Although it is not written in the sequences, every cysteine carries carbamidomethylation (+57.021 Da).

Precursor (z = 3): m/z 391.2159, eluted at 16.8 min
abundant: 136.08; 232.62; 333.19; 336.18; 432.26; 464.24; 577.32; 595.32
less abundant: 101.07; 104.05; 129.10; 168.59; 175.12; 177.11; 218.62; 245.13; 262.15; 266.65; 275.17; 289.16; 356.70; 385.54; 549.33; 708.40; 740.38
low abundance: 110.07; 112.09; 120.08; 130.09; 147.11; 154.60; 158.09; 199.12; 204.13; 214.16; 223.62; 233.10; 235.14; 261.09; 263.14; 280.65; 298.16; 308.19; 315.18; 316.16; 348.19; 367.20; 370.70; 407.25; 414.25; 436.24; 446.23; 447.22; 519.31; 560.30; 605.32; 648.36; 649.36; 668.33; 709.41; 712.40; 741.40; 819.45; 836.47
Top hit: [Acetyl]-RHQLYVASR 99%
Mods: acetylation on the N-terminus | Intensity explained: 76% | Cleavages seen: 8 of 8 | Taxon: Homo sapiens | Precursor neutral mass: 1170.626 Da
Labelled peaks: 432.26 y4; 333.19 y3; 232.62 b3++; 595.32 y5; 136.08 Imm-Y; 464.24 b3; 336.18 b2; 577.32 b4; 289.16 b4++; 175.12 y1; 101.07 Imm-Q; 549.33 a4; 740.38 b5; 708.40 y6; 245.13 y2-NH3; 168.59 b2++; 262.15 y2; 385.54 precursor-NH3+++; 316.16 y3-NH3; 110.07 Imm-H; 235.14 internal YV-CO; 158.09 y1-NH3; 370.70 b5++; 436.24 a3; 308.19 a2; 414.25 y4-H2O; 199.12 b1; 280.65 b4-NH3++; 223.62 b3-H2O++; 263.14 internal YV; 315.18 y3-H2O; 112.09 Imm-R-NH3; 298.16 y5++; 446.23 b3-H2O

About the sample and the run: Taxon: Homo sapiens. Digested with trypsin. Fragmentation by HCD.